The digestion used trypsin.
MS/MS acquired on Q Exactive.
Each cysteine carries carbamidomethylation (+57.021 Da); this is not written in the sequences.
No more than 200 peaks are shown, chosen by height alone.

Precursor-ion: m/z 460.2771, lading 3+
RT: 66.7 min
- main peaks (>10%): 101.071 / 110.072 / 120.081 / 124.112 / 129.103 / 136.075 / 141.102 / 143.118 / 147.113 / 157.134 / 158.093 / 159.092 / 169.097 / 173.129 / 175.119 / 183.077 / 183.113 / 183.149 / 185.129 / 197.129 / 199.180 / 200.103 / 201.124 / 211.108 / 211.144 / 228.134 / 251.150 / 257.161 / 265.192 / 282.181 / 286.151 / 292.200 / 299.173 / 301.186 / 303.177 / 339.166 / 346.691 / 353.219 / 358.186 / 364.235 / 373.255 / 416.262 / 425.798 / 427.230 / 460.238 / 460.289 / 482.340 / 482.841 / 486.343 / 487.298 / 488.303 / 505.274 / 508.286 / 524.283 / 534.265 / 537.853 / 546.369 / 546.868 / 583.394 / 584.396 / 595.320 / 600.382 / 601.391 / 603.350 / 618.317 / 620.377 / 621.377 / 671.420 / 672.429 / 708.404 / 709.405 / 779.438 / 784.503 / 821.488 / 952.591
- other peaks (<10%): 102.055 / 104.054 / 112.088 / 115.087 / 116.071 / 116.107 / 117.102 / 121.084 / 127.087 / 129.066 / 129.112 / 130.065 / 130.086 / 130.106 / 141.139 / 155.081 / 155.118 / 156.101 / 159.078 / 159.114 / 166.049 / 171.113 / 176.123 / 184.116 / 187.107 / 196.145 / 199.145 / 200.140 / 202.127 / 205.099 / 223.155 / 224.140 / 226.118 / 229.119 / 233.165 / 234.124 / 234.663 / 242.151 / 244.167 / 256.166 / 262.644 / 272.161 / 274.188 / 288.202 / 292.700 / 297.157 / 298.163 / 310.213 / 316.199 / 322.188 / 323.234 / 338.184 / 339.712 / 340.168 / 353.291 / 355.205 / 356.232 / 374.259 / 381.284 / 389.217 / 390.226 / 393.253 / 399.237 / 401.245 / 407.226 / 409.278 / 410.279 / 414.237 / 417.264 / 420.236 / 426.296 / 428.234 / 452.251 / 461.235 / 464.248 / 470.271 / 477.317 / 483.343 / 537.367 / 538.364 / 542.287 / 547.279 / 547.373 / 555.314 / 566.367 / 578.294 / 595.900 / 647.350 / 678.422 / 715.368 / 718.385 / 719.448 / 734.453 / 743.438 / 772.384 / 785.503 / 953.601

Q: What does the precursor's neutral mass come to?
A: 1377.809 Da [(m/z − 1.00728) × 3].

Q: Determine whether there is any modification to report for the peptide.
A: No modification to report.

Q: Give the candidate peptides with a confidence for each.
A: AQVQPALALALQR, 0.99

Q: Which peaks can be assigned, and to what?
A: 175.119 = y1, 303.177 = y2, 416.262 = y3, 487.298 = y4, 600.382 = y5, 671.420 = y6, 784.503 = y7, 952.591 = y9, 200.103 = b2, 299.173 = b3, 427.230 = b4, 524.283 = b5, 595.320 = b6, 708.404 = b7, 779.438 = b8, 158.093 = y1-NH3, 286.151 = y2-NH3, 399.237 = y3-NH3, 470.271 = y4-NH3, 183.077 = b2-NH3, 578.294 = b6-NH3, 256.166 = internal ALA, 282.181 = internal PAL, 297.157 = internal QPA, 353.219 = internal PALA, 101.071 = imm. Q, 112.088 = imm. R-NH3, 176.123 = y1 13C, 417.264 = y3 13C, 428.234 = b4 13C, 488.303 = y4 13C, 601.391 = y5 13C, 672.429 = y6 13C, 709.405 = b7 13C, 785.503 = y7 13C, 953.601 = y9 13C
Probably mixed in: FGPAWWR (2+), giving 205.099 = b2, 547.279 = y3, 618.317 = y4, 715.368 = y5, 772.384 = y6